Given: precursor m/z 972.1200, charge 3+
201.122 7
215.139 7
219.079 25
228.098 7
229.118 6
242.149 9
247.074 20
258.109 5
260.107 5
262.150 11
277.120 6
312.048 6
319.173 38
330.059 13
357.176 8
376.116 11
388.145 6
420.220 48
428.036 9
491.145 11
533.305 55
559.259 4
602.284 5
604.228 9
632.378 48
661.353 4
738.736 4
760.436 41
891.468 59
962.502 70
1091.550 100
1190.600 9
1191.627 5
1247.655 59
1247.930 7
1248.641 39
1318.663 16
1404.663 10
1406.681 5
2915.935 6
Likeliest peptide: DMEDLQEFETLASSAGVEAMQVITGSR (99%)
Mods: none; Calculated mass: 2913.3372 Da; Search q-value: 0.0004
Marked peaks:
201.122 7 internal-DL-CO
215.139 7 internal-TL
219.079 25 a2
228.098 7 ?
229.118 6 internal-DL
242.149 9 internal-LQ
247.074 20 b2
258.109 5 internal-QE
260.107 5 internal-MQ
262.150 11 y2
277.120 6 internal-EF
312.048 6 ?
319.173 38 y3
330.059 13 ?
357.176 8 internal-DLQ
376.116 11 b3
388.145 6 ?
420.220 48 y4
428.036 9 ?
491.145 11 b4
533.305 55 y5
559.259 4 ?
602.284 5 ?
604.228 9 b5
632.378 48 y6
661.353 4 ?
738.736 4 ?
760.436 41 y7
891.468 59 y8
962.502 70 y9
1091.550 100 y10
1190.600 9 y11
1191.627 5 ?
1247.655 59 y12
1247.930 7 ?
1248.641 39 ?
1318.663 16 y13
1404.663 10 ?
1406.681 5 ?
2915.935 6 ?

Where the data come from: Digestion: trypsin.